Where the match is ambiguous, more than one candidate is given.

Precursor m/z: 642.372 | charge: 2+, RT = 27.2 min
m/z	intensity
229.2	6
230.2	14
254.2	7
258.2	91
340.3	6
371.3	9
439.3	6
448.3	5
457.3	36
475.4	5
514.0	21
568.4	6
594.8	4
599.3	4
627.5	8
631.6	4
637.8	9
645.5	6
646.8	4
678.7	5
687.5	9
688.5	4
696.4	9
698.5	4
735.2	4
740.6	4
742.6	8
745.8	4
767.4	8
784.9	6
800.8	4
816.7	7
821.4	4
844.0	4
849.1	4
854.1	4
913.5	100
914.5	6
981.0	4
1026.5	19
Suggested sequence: AWLPELVEKAK
Posterior probability: 0.99
Modifications: none; Calculated monoisotopic mass: 1282.7285 Da; Share of listed intensity explained: 68%; Bond coverage: 5 of 10; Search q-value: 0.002; Source protein: Probable methylmalonate-semialdehyde/malonate-semialdehyde dehydrogenase [acylating], mitochondrial (alh-8, P52713); Protein positions: 321-331; Protein's organism: Caenorhabditis elegans
Assignments:
y(8)	913.5
b(2)	258.2
y(8)++	457.3
y(9)++	514.0
y(9)	1026.5
a(2)	230.2
b(3)	371.3
y(6)	687.5
y(7)	816.7
y(8) 13C	914.5
y(4)	475.4
y(6) 13C	688.5

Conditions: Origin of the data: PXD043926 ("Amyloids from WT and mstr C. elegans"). This one is from Caenorhabditis elegans. The sample was digested using trypsin. These are HCD spectra acquired on Orbitrap Fusion Lumos. Low-resolution MS/MS; allow 0.5 m/z on fragment masses.